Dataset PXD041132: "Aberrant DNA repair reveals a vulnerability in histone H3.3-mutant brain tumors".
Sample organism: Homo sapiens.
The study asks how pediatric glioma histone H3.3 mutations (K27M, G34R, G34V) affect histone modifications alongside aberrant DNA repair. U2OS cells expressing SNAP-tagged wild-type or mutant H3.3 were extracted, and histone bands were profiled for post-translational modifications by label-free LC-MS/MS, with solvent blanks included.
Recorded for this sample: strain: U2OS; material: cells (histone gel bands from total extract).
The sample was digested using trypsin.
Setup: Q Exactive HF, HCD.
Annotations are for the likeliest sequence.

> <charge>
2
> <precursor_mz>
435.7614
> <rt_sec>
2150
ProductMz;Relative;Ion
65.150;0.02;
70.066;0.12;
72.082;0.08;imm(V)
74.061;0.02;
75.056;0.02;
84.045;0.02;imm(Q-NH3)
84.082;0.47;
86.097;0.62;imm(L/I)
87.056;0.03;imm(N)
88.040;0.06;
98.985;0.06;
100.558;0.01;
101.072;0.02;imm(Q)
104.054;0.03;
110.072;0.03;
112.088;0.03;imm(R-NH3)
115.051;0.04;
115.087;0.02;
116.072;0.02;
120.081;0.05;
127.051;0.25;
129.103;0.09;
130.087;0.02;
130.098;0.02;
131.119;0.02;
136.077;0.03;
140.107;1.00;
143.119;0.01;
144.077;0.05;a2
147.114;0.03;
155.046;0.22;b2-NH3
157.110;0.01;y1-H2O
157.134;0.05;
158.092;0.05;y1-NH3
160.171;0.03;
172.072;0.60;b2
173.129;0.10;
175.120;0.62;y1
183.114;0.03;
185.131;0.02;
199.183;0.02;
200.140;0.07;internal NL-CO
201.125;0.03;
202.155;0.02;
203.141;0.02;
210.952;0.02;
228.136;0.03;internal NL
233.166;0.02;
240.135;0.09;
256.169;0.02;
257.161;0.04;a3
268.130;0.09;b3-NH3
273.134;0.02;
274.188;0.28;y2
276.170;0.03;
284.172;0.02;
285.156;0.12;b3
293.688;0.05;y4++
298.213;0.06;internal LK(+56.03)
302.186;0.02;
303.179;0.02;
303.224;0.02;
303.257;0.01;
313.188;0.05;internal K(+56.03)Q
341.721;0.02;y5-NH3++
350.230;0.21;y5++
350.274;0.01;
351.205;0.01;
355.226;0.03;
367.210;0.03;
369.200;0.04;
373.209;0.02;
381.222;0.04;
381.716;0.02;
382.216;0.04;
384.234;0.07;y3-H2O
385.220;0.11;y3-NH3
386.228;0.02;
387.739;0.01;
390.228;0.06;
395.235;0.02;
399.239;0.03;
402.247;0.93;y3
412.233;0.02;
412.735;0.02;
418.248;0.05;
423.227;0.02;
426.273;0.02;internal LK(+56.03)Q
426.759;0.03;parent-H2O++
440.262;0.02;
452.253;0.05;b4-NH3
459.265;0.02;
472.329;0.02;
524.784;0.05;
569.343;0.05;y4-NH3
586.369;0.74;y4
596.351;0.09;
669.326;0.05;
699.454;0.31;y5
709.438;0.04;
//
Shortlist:
  GNLK(+56.03)QVR (90%)
PTMs: propionylation on K4
Formula: C37H67N13O11
Calculated monoisotopic mass: 869.5083 Da
Precursor error: -0.1 ppm
Matched intensity: 60%
Backbone bonds with an ion: 5 of 6
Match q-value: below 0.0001
Protein match: Paraspeckle component 1 (PSPC1, Q8WXF1)
Precursor neutral mass: 869.508 Da
Stretches of unproven order: G1-N2